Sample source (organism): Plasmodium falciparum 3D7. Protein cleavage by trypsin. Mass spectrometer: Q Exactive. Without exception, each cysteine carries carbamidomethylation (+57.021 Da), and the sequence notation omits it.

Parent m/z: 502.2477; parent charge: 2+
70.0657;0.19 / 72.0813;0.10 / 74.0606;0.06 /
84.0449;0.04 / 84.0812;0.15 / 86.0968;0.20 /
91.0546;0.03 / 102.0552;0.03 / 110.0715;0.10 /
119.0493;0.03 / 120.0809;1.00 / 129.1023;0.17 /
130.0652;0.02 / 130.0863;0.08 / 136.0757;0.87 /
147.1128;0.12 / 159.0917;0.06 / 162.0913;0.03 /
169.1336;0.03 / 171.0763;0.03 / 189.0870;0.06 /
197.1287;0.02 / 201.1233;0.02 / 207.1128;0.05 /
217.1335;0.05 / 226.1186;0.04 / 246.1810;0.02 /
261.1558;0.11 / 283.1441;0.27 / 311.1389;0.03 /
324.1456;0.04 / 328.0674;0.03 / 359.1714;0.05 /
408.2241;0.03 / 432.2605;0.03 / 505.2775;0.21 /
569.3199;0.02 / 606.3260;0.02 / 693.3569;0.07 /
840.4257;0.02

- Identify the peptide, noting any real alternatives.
  YFSTPFNK (99%)

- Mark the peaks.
  70.0657 [immonium P] | 74.0606 [immonium T] | 84.0812 [immonium K-NH3] | 120.0809 [immonium F] | 129.1023 [y1-H2O+] | 130.0863 [y1-NH3+] | 136.0757 [immonium Y] | 147.1128 [y1+] | 171.0763 [internal ST-H2O] | 189.0870 [internal ST] | 261.1558 [y2+] | 283.1441 [a2+] | 311.1389 [b2+] | 359.1714 [internal PFN] | 408.2241 [y3+] | 505.2775 [y4+] | 606.3260 [y5+] | 693.3569 [y6+] | 840.4257 [y7+]

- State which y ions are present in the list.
  y1, y2, y3, y4, y5, y6 and y7.